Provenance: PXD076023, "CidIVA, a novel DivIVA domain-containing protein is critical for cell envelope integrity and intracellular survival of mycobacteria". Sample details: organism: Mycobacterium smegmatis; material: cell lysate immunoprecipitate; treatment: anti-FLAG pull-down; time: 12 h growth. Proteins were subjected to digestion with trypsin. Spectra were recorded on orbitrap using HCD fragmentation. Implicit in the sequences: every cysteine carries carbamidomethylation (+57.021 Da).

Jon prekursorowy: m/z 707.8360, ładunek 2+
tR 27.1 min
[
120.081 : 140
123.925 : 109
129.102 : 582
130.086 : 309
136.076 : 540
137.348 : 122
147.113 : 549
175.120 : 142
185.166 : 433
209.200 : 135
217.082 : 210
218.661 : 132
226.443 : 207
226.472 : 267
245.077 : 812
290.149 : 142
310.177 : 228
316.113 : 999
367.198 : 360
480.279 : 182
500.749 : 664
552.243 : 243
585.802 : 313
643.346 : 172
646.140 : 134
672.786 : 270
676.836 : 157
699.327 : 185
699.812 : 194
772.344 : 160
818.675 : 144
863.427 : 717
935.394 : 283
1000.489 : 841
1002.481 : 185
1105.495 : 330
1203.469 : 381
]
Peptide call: DEAVHGYYIGYK (99%)
PTMs: none | Share of listed intensity explained: 71% | Backbone bonds with an ion: 9 of 11 | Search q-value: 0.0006 | Neutral mass: 1413.657 Da | Order taken from the database: D1-E2, G6-Y7
What each peak is:
b3 316.11
y8 1000.49
b2 245.08
y7 863.43
y8++ 500.75
y1-H2O 129.10
y1 147.11
imm. Y 136.08
y3 367.20
b10 1105.50
y10++ 585.80
y1-NH3 130.09
b8 935.39
b5 552.24
y2 310.18
a2 217.08
precursor-NH3++ 699.33
y4 480.28
y5 643.35